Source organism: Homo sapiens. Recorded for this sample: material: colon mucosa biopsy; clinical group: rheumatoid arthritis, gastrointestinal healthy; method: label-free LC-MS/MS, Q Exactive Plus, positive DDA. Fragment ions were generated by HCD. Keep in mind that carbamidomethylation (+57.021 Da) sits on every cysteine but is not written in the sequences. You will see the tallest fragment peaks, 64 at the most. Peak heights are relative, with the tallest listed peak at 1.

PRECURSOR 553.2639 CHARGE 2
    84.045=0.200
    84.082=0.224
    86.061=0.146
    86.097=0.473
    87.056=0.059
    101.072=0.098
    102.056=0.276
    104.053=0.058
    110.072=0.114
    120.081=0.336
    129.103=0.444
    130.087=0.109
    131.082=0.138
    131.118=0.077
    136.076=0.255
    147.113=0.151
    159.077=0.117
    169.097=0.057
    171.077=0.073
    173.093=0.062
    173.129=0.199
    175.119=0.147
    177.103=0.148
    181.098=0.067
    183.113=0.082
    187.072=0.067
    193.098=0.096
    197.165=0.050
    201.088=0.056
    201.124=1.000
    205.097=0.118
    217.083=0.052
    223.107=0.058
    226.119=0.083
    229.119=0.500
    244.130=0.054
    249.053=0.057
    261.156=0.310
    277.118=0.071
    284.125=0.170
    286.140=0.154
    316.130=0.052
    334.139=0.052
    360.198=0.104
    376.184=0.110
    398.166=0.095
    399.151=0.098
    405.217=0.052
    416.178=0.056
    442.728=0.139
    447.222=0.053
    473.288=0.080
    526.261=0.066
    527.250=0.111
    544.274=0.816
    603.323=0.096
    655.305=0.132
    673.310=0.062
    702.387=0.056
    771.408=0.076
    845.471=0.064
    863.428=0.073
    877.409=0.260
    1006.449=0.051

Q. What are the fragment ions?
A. 84.045 imm(E-H2O) | 84.082 imm(K-NH3) | 87.056 imm(N) | 102.056 imm(E) | 120.081 imm(F) | 129.103 y1-H2O | 130.087 y1-NH3 | 147.113 y1 | 159.077 int. EG-CO | 169.097 int. PA | 177.103 int. GF-CO | 187.072 int. EG | 201.124 a2 | 205.097 int. GF | 229.119 b2 | 244.130 y2-NH3 | 261.156 y2 | 277.118 int. FE | 284.125 int. PAD | 286.140 b3 | 316.130 int. EGF-H2O | 334.139 int. EGF | 376.184 y3 | 398.166 int. PADN | 447.222 y4 | 526.261 y5-H2O | 527.250 y5-NH3 | 544.274 y5 | 655.305 y6-H2O | 877.409 y8 | 1006.449 y9

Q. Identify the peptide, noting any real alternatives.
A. VEGFEPADNK 99%

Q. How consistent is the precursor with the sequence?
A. The calculated m/z equals 553.2617; accordingly, the error equals +4.1 ppm.

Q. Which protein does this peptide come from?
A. Signal recognition particle 14 kDa protein (SRP14, P37108), residues 46 to 55.